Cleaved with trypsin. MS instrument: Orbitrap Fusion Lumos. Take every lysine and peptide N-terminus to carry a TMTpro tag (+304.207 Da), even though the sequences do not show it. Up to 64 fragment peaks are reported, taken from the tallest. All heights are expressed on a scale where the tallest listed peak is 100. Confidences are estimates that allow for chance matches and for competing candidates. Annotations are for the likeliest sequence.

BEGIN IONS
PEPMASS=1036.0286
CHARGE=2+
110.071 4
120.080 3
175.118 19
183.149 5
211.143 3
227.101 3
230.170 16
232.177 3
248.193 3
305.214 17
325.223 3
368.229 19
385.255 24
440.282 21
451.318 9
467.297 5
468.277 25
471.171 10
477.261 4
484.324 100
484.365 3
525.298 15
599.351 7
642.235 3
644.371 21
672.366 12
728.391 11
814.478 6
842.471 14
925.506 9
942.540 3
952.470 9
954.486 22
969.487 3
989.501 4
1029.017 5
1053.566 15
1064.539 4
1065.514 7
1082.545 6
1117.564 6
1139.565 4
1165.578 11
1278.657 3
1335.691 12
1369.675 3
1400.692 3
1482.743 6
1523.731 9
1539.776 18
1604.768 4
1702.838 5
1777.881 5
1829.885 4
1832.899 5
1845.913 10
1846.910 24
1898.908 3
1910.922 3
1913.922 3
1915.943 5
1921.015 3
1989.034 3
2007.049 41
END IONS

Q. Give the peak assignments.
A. 175.118 is y1, 385.255 is y3, 484.324 is y4, 599.351 is y5, 728.391 is y6, 954.486 is y8, 1082.545 is y9, 468.277 is b1, 525.298 is b2, 672.366 is b3, 842.471 is b5, 989.501 is b6, 1117.564 is b7, 368.229 is y3-NH3, 467.297 is y4-NH3, 1064.539 is y9-H2O, 1065.514 is y9-NH3, 1165.578 is y10-CH4SO, 1278.657 is y11-CH4SO, 1335.691 is y12-CH4SO, 1539.776 is y14-CH4SO, 925.506 is b6-CH4SO, 1053.566 is b7-CH4SO, 1523.731 is b11-CH4SO, 440.282 is a1, 644.371 is a3, 814.478 is a5, 183.149 is int. PI-CO, 211.143 is int. PI, 227.101 is int. PE, 471.171 is int. PEED, 120.080 is immonium F, 305.214 is tag ion

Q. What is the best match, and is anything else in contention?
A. YGFGLM[Oxidation]QPEEDVPIR
Probability correct: 99%